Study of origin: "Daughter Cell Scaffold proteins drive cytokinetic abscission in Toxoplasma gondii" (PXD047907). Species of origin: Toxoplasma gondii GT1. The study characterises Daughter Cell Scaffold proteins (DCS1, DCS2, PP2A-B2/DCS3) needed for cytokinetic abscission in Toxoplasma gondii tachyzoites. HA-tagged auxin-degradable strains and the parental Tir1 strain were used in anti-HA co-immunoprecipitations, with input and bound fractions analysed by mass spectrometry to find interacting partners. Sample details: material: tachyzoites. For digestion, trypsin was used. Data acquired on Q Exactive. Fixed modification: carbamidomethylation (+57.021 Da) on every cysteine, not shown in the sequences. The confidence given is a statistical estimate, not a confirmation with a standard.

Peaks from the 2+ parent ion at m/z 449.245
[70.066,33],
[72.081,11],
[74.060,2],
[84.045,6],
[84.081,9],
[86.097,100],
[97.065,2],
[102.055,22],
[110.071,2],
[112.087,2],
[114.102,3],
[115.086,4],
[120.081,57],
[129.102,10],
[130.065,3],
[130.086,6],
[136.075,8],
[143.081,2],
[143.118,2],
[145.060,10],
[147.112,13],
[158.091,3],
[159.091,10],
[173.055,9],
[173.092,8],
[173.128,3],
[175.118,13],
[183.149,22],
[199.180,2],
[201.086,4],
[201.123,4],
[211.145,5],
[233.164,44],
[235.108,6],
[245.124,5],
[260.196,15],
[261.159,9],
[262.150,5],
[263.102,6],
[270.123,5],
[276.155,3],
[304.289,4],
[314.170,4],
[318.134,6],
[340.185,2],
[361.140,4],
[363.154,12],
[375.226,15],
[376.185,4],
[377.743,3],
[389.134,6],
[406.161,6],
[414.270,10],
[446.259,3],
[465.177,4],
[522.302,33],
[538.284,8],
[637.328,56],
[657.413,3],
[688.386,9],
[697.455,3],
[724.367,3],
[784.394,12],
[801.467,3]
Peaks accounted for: 86.10 -> immonium L/I | 120.08 -> immonium F | 637.33 -> y(5) | 233.16 -> a(2) | 522.30 -> y(4) | 175.12 -> y(1) | 784.39 -> y(6) | 261.16 -> b(2) | 263.10 -> int FD | 235.11 -> int FD-CO | 245.12 -> y(2)-NH3 | 262.15 -> y(2) | 376.19 -> b(3) | 201.12 -> int LS | 173.13 -> int LS-CO | 158.09 -> y(1)-NH3 | 112.09 -> immonium R-NH3
ID: LFDFLSR
Posterior probability: 95%
Modified residues: none; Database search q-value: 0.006; Protein: Shikimate dehydrogenase substrate binding domain-containing protein (TGGT1_307040, S7US13); Residues the ladder does not order: F4-L5